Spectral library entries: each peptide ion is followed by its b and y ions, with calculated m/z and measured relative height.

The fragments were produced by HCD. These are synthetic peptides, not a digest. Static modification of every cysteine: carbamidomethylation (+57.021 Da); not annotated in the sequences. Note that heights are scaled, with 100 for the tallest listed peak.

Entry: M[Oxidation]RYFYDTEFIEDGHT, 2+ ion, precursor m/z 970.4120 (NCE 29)
- 257.124  100 [y2]
- 314.146  87 [y3]
- 429.173  87 [y4]
- 558.215  67 [y5]
- 671.299  67 [y6]
- 892.366  100 [b6]
- 896.894  100 [y14++]
- 910.883  93 [b14++]
- 1048.458  53 [y9]
- 1122.456  67 [b8]
- 1269.525  47 [b9]
- 1382.609  40 [b10]
- 1511.651  40 [b11]
- 1626.678  47 [b12]
- 1683.700  60 [b13]

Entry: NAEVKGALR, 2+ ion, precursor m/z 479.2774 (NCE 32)
- 175.119  19 [y1]
- 186.087  74 [b2]
- 272.682  9 [y5++]
- 288.203  4 [y2]
- 300.161  3 [b6++]
- 315.130  63 [b3]
- 322.216  14 [y6++]
- 359.240  6 [y3]
- 386.737  19 [y7++]
- 414.198  9 [b4]
- 416.262  100 [y4]
- 422.256  53 [y8++]
- 544.357  99 [y5]
- 643.425  89 [y6]
- 670.352  2 [b7]
- 772.468  73 [y7]
- 783.436  2 [b8]
- 843.505  7 [y8]

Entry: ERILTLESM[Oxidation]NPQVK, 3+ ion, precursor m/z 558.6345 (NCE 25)
- 147.113  43 [y1]
- 246.181  13 [y2]
- 307.187  7 [b5++]
- 363.729  10 [b6++]
- 366.689  10 [y6++]
- 374.240  3 [y3]
- 410.205  43 [y7++]
- 428.250  17 [b7++]
- 471.293  73 [y4]
- 471.766  3 [b8++]
- 474.726  10 [y8++]
- 512.319  30 [b4]
- 545.284  3 [b9++]
- 585.336  63 [y5]
- 602.306  3 [b10++]
- 613.367  83 [b5]
- 714.861  13 [b12++]
- 726.451  80 [b6]
- 732.371  37 [y6]
- 764.395  17 [b13++]
- 819.403  100 [y7]
- 855.493  60 [b7]
- 942.525  13 [b8]
- 948.445  43 [y8]
- 1089.561  3 [b9]
- 1203.604  7 [b10]

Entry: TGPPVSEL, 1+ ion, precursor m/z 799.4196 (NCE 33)
- 159.076  1 [b2]
- 256.129  14 [b3]
- 353.182  10 [b4]
- 452.250  17 [b5]
- 539.282  5 [b6]
- 544.298  15 [y5]
- 641.350  100 [y6]
- 668.325  5 [b7]
- 698.372  1 [y7]

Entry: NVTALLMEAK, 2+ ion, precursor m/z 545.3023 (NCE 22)
- 214.119  38 [b2]
- 218.150  2 [y2]
- 315.166  5 [b3]
- 347.193  2 [y3]
- 386.203  2 [b4]
- 438.747  2 [y8++]
- 478.233  6 [y4]
- 488.281  2 [y9++]
- 499.287  3 [b5]
- 591.317  8 [y5]
- 612.372  2 [b6]
- 704.401  10 [y6]
- 775.438  17 [y7]
- 876.486  100 [y8]

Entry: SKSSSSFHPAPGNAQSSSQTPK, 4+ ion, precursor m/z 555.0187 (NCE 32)
- 147.113  6 [y1]
- 216.134  22 [b2]
- 244.166  33 [y2]
- 303.166  2 [b3]
- 324.172  3 [y6++]
- 345.213  12 [y3]
- 367.688  3 [y7++]
- 390.198  2 [b4]
- 390.856  3 [b12+++]
- 424.698  7 [b8++]
- 428.870  3 [b13+++]
- 431.717  2 [y8++]
- 452.549  7 [b14+++]
- 473.272  5 [y4]
- 508.743  52 [b10++]
- 524.246  4 [b16+++]
- 560.304  26 [y5]
- 585.781  41 [b12++]
- 601.294  3 [y12++]
- 642.802  100 [b13++]
- 647.336  43 [y6]
- 678.321  33 [b14++]
- 711.331  4 [b7]
- 734.368  94 [y7]
- 742.350  6 [b15++]
- 827.403  6 [y16++]
- 848.390  18 [b8]
- 862.427  10 [y8]
- 1016.480  16 [b10]

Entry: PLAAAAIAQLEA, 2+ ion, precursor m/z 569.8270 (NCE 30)
- 211.144  9 [b2]
- 219.098  13 [y2]
- 282.181  14 [b3]
- 332.182  14 [y3]
- 353.218  22 [b4]
- 424.255  41 [b5]
- 495.293  52 [b6]
- 608.377  78 [b7]
- 679.414  49 [b8]
- 807.472  100 [b9]
- 920.556  17 [b10]

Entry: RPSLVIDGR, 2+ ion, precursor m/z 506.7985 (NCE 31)
- 175.119  5 [y1]
- 232.140  100 [y2]
- 254.161  1 [b2]
- 347.167  1 [y3]
- 428.748  4 [y8++]
- 460.251  1 [y4]
- 553.346  6 [b5]
- 559.320  1 [y5]
- 666.430  5 [b6]
- 759.436  4 [y7]
- 781.457  72 [b7]
- 838.478  3 [b8]
- 856.489  22 [y8]

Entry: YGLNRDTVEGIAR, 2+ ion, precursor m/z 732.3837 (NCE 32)
- 175.119  100 [y1]
- 416.262  100 [y4]
- 719.347  67 [b6]
- 745.420  67 [y7]
- 860.447  67 [y8]
- 1048.506  67 [b9]
- 1105.527  67 [b10]

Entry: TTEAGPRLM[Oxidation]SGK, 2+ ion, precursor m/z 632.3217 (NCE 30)
- 147.113  40 [y1]
- 203.103  100 [b2]
- 204.134  40 [y2]
- 291.166  40 [y3]
- 332.145  20 [b3]
- 466.753  60 [y9++]
- 531.274  80 [y10++]
- 581.798  60 [y11++]
- 804.440  40 [y7]
- 861.461  100 [y8]
- 932.498  80 [y9]
- 973.477  20 [b9]
- 1061.541  80 [y10]
- 1117.531  20 [b11]